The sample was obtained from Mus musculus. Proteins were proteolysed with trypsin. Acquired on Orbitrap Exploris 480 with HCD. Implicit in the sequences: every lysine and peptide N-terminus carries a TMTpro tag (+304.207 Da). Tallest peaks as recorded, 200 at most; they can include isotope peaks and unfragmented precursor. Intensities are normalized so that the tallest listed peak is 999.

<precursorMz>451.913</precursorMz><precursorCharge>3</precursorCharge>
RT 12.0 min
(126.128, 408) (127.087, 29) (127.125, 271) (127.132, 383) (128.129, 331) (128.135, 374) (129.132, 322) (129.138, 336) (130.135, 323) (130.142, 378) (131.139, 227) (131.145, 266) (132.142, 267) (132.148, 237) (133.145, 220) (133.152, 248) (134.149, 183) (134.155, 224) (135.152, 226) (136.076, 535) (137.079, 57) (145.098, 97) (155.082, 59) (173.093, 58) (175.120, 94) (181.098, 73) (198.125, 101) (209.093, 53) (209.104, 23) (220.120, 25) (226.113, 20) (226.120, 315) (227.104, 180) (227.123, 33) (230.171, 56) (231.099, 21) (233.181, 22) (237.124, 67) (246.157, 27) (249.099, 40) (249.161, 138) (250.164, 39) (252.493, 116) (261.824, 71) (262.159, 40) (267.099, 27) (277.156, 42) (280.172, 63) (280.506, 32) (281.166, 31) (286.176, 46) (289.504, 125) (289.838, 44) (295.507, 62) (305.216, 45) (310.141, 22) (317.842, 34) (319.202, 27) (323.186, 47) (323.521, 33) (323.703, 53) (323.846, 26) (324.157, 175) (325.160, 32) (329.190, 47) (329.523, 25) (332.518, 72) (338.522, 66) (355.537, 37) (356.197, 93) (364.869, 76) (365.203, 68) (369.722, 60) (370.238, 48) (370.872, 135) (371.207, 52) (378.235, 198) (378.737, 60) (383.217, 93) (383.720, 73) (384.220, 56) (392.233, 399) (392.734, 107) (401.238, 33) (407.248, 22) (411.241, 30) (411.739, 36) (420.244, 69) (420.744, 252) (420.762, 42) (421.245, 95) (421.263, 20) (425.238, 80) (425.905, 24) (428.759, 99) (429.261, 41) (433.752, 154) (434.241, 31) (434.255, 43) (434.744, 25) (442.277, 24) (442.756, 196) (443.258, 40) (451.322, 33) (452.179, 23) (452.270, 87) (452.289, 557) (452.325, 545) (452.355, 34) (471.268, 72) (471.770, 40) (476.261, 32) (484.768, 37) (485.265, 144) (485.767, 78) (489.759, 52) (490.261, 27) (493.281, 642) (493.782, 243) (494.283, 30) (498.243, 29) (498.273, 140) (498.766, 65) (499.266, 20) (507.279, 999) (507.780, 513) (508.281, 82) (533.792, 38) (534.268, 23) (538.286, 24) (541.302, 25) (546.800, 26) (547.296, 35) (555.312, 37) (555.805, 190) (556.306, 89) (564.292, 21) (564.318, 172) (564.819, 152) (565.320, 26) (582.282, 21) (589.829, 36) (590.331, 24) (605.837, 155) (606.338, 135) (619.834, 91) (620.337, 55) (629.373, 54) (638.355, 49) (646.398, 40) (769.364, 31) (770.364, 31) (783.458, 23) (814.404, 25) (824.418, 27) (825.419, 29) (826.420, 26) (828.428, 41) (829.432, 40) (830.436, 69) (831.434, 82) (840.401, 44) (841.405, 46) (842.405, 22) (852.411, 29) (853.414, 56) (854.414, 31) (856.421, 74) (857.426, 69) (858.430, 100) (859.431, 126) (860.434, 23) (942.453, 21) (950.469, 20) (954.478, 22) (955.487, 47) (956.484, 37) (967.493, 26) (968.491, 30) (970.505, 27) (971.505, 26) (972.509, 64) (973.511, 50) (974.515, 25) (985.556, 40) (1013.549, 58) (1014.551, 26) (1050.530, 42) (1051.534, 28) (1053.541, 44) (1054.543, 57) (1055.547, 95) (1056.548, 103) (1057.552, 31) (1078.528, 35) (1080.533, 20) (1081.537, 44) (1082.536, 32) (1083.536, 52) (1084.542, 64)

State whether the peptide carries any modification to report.
The answer is no.

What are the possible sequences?
* RQGHTEPQP - almost certain

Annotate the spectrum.
126.128 reporter
127.125 reporter
127.132 reporter
128.129 reporter
128.135 reporter
129.132 reporter
129.138 reporter
130.135 reporter
130.142 reporter
131.139 reporter
131.145 reporter
132.142 reporter
132.148 reporter
133.145 reporter
133.152 reporter
134.149 reporter
134.155 reporter
135.152 reporter
226.120 y2-H2O
227.104 y2-NH3
227.123 y2-H2O iso1
305.216 tag ion
323.703 b3^2+
324.157 y3-NH3
325.160 y3-NH3 iso1
392.233 b4^2+
392.734 b4^2+ iso1
433.752 b5-H2O^2+
434.241 b5-NH3^2+
434.255 b5-H2O^2+ iso1
434.744 b5-NH3^2+ iso1
442.756 b5^2+
443.258 b5^2+ iso1
498.273 b6-H2O^2+
498.766 b6-NH3^2+
499.266 b6-NH3^2+ iso1
507.279 b6^2+
507.780 b6^2+ iso1
508.281 b6^2+ iso2
546.800 b7-H2O^2+
547.296 b7-NH3^2+
555.805 b7^2+
556.306 b7^2+ iso1
619.834 b8^2+
620.337 b8^2+ iso1
629.373 b3-NH3
646.398 b3
783.458 b4
985.556 a6
1013.549 b6
1014.551 b6 iso1

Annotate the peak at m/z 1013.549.
Identity of m/z 1013.549: b6 - the first 6 residues (RQGHTE), charge 1+.

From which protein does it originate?
Cytosolic acyl coenzyme A thioester hydrolase (Acot7, Q91V12), residues 373 to 381.

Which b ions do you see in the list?
b3, b4, b5, b6, b7 and b8.